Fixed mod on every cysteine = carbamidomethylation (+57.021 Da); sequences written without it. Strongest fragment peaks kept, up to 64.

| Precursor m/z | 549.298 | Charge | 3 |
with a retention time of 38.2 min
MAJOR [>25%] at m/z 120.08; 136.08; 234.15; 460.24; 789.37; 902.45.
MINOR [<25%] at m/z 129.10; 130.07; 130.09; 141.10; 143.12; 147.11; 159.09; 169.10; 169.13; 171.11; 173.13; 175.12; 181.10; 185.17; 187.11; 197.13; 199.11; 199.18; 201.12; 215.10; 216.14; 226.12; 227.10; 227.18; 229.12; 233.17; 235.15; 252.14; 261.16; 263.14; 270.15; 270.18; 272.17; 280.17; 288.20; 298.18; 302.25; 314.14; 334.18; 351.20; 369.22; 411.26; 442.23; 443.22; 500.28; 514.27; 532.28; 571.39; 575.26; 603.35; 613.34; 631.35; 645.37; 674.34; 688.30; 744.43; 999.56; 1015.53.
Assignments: {"y1-H2O": 129.10, "y1-NH3": 130.09, "Imm-Y": 136.08, "internal AP-CO": 141.10, "internal VA-CO": 143.12, "y1": 147.11, "internal AP": 169.10, "internal VA": 171.11, "internal TV-CO": 173.13, "internal PT-H2O": 181.10, "internal DV-CO": 187.11, "internal PT": 199.11, "internal LI-CO": 199.18, "internal TV": 201.12, "internal DV": 215.10, "y2-H2O": 216.14, "internal PE": 227.10, "internal LI": 227.18, "internal ID": 229.12, "y2": 234.15, "a2": 235.15, "internal APT-H2O": 252.14, "b2": 263.14, "internal APT": 270.15, "internal PTV-H2O": 280.17, "internal PTV": 298.18, "internal PES": 314.14, "b3": 334.18, "internal VAPT": 369.22, "internal PTVL": 411.26, "y4-H2O": 442.23, "y4": 460.24, "b5-H2O": 514.27, "b5": 532.28, "a6": 603.35, "b6-H2O": 613.34, "b6": 631.35, "y6": 674.34, "b7": 744.43, "y7": 789.37, "y8": 902.45, "y9": 1015.53}
ID: YVAPTVLIDVDPESK
Probability: 99%
Formula: C75H120N16O25
Calculated monoisotopic mass: 1644.8611 Da
Intensity explained: 76%
Backbone bonds with an ion: 10 of 14
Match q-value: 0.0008
Taxon: Equus caballus
Neutral mass: 1644.872 Da
Residues whose order the peaks leave open: Y1-V2, P4-T5, V10-D11, P12-E13

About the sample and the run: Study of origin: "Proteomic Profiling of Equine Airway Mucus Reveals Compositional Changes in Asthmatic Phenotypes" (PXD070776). Species sampled: Equus caballus. Recorded for this sample: material: airway mucus from bronchoalveolar lavage fluid; extract: Alcian Blue precipitated mucus pellet, FASP tryptic digest. Digestion enzyme: trypsin. Mass spectrometer: Q Exactive HF. Fragmentation method: HCD.